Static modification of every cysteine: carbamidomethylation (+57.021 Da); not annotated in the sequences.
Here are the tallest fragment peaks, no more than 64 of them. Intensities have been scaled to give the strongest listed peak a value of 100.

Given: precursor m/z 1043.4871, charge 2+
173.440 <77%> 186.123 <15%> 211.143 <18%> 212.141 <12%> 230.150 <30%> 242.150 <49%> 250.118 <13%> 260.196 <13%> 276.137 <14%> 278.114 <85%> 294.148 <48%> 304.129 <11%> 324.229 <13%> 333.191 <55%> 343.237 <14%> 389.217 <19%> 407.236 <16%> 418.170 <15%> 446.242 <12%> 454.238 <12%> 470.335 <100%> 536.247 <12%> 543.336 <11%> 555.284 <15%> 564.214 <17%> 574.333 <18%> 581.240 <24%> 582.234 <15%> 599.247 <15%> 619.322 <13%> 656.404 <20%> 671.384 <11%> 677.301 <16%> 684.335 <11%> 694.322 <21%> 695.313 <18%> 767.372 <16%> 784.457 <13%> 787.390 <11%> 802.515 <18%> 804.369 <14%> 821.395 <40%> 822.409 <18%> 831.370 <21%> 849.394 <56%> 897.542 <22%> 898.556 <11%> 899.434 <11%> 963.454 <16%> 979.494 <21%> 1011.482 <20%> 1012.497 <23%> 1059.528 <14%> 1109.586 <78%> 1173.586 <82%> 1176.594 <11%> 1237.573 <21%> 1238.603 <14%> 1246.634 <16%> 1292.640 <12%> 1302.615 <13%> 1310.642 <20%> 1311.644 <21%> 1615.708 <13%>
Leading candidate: YNYGTIHPINETM(+15.99)ELM(+15.99)K
Assignment confidence: near certain
Alternatives: none
Mods: oxidation on M13 and oxidation on M16
Elemental formula: C91H140N22O30S2
Calculated mass: 2084.9547 Da
Cleavages seen: 8 of 16
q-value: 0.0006
Protein match: Phenylalanine--tRNA ligase alpha subunit (pheS, Q8RHB4)
Measured neutral mass: 2084.960 Da
Interpreted peaks: b2 at 278.114 | b10 at 1173.586 | b7 at 849.394 | y2 at 294.148 | a7 at 821.395 | y2-CH4SO at 230.150 | b5-H2O at 581.240 | b7-H2O at 831.370 | y10 at 1237.573 | y11-CH4SO M+1 at 1311.644 | b6-H2O at 694.322 | y11-CH4SO at 1310.642 | precursor-CH4SO++ at 1011.482 | b6-NH3 at 695.313 | y3 at 407.236 | b5 at 599.247 | y2-H2O at 276.137 | y3-CH4SO at 343.237 | b9 at 1059.528 | a2 at 250.118 | b11 at 1302.615

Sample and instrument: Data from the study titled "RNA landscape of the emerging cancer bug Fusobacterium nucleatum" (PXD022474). The biological material was derived from Fusobacterium nucleatum subsp. nucleatum ATCC 23726. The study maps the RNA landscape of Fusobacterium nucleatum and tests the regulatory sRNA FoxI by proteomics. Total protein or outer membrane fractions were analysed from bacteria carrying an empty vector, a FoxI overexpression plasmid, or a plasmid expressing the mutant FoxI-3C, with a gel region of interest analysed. Sample conditions: strain: ATCC 23726. Digestion was done with trypsin. Recorded with HCD fragmentation (instrument: Orbitrap Fusion).